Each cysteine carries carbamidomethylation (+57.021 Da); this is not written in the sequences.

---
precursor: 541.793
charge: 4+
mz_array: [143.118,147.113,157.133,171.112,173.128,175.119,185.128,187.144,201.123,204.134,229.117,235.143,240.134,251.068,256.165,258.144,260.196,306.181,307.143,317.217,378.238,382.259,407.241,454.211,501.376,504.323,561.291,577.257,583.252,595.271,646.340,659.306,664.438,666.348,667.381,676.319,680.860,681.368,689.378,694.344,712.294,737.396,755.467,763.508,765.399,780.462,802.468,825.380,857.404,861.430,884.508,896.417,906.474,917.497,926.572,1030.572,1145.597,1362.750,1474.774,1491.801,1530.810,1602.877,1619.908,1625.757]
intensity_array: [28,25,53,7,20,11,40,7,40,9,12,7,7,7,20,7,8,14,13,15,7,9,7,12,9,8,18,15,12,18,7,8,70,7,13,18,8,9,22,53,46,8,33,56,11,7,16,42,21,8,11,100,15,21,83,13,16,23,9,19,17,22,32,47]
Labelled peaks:
ion	m/z
y1+ +K	147.113
y2+ +G	204.134
y3+ +I	317.217
y5+ +ED	561.291
y6+ +K	689.378
y7+ +L	802.468
y8+ +D	917.497
y9+ +I	1030.572
y12++ +TAE	666.348
y14++ +PT	765.399
b2+ +VE	229.117
a2+	201.123
a3+	258.144
Peptide: VEGIVHPTTAEIDLKEDIGK
Confidence: secure
Modifications: none | Intensity explained: 16% | Bonds covered: 11 of 19 | Protein match: Core histone macro-H2A.2 (MACROH2A2, Q9P0M6) | Location: 212-231 | Neutral mass: 2163.143 Da | Order not shown by the fragments: V1-E2, G3-H6, P7-T8, T9-E11, E16-D17

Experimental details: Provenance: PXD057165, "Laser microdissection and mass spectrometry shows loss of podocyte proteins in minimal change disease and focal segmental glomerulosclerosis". The analysed material came from Homo sapiens. The sample: material: kidney glomeruli (laser-microdissected, FFPE biopsy); clinical group: membranous nephropathy. Protein cleavage by trypsin. Acquisition was done on Q Exactive.